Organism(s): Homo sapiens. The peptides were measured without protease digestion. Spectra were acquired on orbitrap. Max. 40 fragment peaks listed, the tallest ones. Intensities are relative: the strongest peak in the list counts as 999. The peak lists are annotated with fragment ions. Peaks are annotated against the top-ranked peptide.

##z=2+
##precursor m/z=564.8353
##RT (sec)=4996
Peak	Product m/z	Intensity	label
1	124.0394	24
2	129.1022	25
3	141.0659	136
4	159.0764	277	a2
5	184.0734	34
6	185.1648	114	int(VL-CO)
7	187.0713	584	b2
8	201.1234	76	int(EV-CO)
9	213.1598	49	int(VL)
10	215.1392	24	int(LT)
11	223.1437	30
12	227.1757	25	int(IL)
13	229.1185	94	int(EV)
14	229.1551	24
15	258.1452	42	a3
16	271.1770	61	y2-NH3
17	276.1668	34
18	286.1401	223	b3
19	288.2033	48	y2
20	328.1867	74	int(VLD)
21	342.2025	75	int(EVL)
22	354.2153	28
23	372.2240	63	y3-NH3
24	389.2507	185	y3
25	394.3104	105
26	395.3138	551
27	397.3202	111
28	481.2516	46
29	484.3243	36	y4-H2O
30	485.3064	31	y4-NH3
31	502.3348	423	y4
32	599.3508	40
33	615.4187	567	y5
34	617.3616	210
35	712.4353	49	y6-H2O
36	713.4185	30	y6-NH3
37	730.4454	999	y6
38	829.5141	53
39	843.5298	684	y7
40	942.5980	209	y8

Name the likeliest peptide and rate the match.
{"GEVLDILTRL": "high"}

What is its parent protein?
Flotillin-1 (FLOT1, O75955), residues 395 to 404.